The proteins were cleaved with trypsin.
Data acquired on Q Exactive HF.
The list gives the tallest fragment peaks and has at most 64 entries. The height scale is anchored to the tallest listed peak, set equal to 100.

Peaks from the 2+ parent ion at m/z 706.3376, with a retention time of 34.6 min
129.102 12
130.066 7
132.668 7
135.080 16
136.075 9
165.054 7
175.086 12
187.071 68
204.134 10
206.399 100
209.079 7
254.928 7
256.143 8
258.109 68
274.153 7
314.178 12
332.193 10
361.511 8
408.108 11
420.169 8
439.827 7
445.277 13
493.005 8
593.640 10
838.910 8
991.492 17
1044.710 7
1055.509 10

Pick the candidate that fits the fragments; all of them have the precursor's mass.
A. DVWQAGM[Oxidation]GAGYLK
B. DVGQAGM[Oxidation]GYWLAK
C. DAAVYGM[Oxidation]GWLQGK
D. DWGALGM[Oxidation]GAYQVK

C

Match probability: 98%
Fragment matches:
129.102  y1-H2O
136.075  imm(Y)
187.071  b2
204.134  y2
258.109  b3
332.193  y3
445.277  y4
1055.509  y9